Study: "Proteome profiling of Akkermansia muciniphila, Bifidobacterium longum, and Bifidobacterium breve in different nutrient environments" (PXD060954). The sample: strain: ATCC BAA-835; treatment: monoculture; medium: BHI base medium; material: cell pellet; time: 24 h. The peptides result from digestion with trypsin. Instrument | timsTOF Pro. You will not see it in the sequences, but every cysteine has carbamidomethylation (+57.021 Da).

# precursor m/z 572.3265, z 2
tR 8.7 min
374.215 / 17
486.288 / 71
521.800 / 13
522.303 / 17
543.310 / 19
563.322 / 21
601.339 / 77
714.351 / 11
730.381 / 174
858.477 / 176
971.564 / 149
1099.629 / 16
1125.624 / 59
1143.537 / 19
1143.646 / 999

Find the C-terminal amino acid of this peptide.
R = arginine.

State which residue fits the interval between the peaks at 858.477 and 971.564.
For a gap of 113.087, the match is leucine or isoleucine (L/I), with residue mass 113.084.

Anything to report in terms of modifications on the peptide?
No, none to report.

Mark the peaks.
374.215: y3, 486.288: y8^2, 521.800: y9^2, 543.310: b5, 563.322: prec-18^2, 601.339: y5, 730.381: y6, 858.477: y7, 971.564: y8, 1143.646: prec

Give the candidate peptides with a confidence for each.
TALKENLAQR (99%)

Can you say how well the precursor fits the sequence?
With a calculated m/z of 572.3277, the error comes to -2.0 ppm.

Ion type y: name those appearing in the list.
y3, y5, y6, y7, y8 and y9.

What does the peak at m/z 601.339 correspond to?
The peak at m/z 601.339 comes from y5, that is, the last 5 residues (NLAQR), charge 1+.